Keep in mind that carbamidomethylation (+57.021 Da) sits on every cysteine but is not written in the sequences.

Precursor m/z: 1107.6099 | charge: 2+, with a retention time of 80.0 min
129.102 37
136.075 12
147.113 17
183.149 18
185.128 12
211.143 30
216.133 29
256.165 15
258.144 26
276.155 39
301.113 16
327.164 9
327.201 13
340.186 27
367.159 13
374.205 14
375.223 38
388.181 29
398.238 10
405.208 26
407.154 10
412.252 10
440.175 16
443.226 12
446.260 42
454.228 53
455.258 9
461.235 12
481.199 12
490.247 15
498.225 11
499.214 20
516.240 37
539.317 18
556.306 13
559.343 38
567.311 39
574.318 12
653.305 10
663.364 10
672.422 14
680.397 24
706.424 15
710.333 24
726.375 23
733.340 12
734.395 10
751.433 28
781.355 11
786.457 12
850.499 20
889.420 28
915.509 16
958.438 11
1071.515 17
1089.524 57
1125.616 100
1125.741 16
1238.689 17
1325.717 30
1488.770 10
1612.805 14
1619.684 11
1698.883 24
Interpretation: SKGDQPLYSIPIENILAVEK - very high, 99%
Mods: none; Precursor mass error: +4.9 ppm; Bonds covered: 11 of 19; Protein: Ras GTPase-activating protein 3 (RASA3, Q14644); Protein's organism: Homo sapiens; Measured neutral mass: 2213.205 Da; Order not fixed by the main ion series: S1-K2, G3-D4, P6-L7, Y8-I12, E13-N14
Fragment matches: 129.102 is y1-18; 136.075 is Imm-Y; 147.113 is y1; 216.133 is b2; 258.144 is y2-18; 276.155 is y2; 301.113 is int(GDQ); 340.186 is int(PIE); 374.205 is int(PLY); 375.223 is y3; 388.181 is b4; 412.252 is int(NILA); 446.260 is y4; 454.228 is int(DQPL); 461.235 is int(PLYS); 498.225 is b5-18; 499.214 is b5-17; 516.240 is b5; 559.343 is y5; 567.311 is int(PIENI); 574.318 is int(PLYSI); 672.422 is y6; 680.397 is int(PIENIL); 726.375 is b7; 915.509 is y8

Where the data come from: Organism: Homo sapiens. Recorded for this sample: clinical group: histologically normal; time: adult; material: CD8+ T cells; extract: basic reversed-phase peptide fractionation; method: basic reversed-phase fractionation, LTQ Orbitrap Elite; fraction: 24. Proteins were subjected to digestion with trypsin. The peptide ions were fragmented by HCD.